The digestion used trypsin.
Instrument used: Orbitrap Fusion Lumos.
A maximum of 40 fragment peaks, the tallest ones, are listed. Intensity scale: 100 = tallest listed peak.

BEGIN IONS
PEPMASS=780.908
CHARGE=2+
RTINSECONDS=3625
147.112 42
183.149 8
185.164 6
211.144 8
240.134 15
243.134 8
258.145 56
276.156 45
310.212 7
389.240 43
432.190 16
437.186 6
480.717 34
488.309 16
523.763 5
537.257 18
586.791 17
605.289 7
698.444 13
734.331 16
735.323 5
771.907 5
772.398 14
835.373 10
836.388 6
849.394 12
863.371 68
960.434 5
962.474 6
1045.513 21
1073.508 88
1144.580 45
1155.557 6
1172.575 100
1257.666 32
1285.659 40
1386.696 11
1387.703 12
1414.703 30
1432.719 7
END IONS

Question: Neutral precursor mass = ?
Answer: Using (m/z − 1.00728) × 2, the mass is 1559.801 Da.

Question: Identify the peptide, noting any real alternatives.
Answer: RYGPMEEPLVIEK (0.99)

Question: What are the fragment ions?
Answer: y1 (147.112); internal-PL-CO (183.149); internal-PL (211.144); internal-IE (243.134); y2-H2O (258.145); y2 (276.156); internal-PLV (310.212); y3 (389.240); b7^2+ (432.190); b8^2+ (480.717); y4 (488.309); b9^2+ (537.257); b10^2+ (586.791); b5 (605.289); y6 (698.444); b6 (734.331); parent-H2O^2+ (771.907); parent-NH3^2+ (772.398); a7 (835.373); b7 (863.371); b8 (960.434); a9 (1045.513); b9 (1073.508); a10 (1144.580); b10-NH3 (1155.557); b10 (1172.575); a11 (1257.666); b11 (1285.659); y12-H2O (1386.696); y12-H2O 13C (1387.703); b12 (1414.703)

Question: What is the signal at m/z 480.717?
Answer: You are looking at b8^2+ at m/z 480.717, which corresponds to the first 8 residues (RYGPMEEP), charge 2+.

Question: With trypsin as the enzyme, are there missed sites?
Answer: 1, namely after R1.

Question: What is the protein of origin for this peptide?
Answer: Phospholipid hydroperoxide glutathione peroxidase GPX4 (GPX4, P36969), residues 179 to 191.